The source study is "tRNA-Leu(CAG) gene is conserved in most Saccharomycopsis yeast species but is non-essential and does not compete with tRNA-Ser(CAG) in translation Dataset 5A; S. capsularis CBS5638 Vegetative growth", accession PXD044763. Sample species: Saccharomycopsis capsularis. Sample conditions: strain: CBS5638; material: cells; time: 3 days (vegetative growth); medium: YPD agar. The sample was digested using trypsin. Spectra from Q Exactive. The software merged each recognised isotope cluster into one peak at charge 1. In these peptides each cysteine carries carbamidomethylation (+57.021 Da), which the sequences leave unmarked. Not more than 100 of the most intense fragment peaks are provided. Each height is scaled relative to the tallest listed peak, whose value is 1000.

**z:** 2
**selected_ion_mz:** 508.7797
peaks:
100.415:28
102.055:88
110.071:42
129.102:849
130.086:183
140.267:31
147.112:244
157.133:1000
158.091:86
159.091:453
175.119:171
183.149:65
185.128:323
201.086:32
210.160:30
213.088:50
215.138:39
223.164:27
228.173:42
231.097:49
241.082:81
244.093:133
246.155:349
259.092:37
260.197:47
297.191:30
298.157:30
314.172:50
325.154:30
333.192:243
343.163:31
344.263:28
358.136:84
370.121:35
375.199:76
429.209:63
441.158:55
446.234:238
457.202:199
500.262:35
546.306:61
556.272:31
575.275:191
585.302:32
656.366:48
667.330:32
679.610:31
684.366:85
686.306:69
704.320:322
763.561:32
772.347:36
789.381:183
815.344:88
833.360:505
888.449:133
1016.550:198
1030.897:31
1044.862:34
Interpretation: KVNENVWK 99%
Molecular formula: C46H73N13O13 | Monoisotopic mass: 1015.5451 Da | Explained intensity: 41% | Cleavages seen: 6 of 7 | Neutral mass: 1015.545 Da | Residues whose order the peaks leave open: N3-E4
Peak identities: Imm-E at 102.055, y1-H2O at 129.102, y1-NH3 at 130.086, y1 at 147.112, Imm-W at 159.091, b2-H2O at 210.160, b2 at 228.173, y2 at 333.192, internal VNE at 343.163, internal NEN at 358.136, internal VNEN at 457.202, prec-NH3^2 at 500.262, y4 at 546.306, b5 at 585.302, b6-NH3 at 667.330, b6 at 684.366, y6-NH3 at 772.347, y6 at 789.381, y7 at 888.449, prec at 1016.550